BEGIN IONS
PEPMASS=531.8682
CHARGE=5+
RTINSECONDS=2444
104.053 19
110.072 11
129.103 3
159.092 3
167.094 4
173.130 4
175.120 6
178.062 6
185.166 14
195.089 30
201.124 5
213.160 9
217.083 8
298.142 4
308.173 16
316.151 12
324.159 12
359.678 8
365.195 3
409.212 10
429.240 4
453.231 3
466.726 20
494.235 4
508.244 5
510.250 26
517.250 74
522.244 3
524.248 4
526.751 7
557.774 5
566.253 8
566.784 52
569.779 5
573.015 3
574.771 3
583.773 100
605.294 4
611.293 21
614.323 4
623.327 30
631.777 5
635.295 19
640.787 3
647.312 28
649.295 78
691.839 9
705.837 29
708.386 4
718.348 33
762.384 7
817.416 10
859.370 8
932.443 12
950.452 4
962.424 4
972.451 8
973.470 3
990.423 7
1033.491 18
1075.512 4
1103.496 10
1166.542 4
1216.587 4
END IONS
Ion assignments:
* 175.120 = y1
* 453.231 = y3
* 510.250 = y4
* 647.312 = y5
* 324.159 = y5++
* 718.348 = y6
* 359.678 = y6++
* 817.416 = y7
* 409.212 = y7++
* 932.443 = y8
* 466.726 = y8++
* 1033.491 = y9
* 517.250 = y9++
* 566.784 = y10++
* 623.327 = y11++
* 195.089 = b2
* 308.173 = b3
* 365.195 = b4
* 494.235 = b5
* 526.751 = b9++
* 1166.542 = b10
* 583.773 = b10++
* 649.295 = b11++
* 705.837 = b12++
* 762.384 = b13++
* 508.244 = y9-H2O++
* 557.774 = y10-H2O++
* 614.323 = y11-H2O++
* 574.771 = b10-H2O++
* 167.094 = a2
* 173.130 = int VT-CO
* 185.166 = int LV-CO
* 201.124 = int VT
* 213.160 = int LV
* 217.083 = int ES
* 298.142 = int VTD-H2O
* 316.151 = int VTD
* 429.240 = int LVTD
* 104.053 = Imm-M
* 110.072 = Imm-H
* 159.092 = Imm-W
Proposed sequence: GHLGESWRENMLLVTDVAHGFMR
ID confidence: almost certain, 99%
Chemical formula: C116H179N35O33S2; Organism: Nitratidesulfovibrio vulgaris; Measured neutral mass: 2654.305 Da

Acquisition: Organisms in this study: Nitratidesulfovibrio vulgaris str. Hildenborough and Methanococcus maripaludis S2. Sample conditions: material: whole cells; medium: CCMA medium, anaerobic, 37 °C; time: stationary phase. Enzyme used for proteolysis: trypsin. MS2 spectra: HCD, acquired on Orbitrap Exploris 480.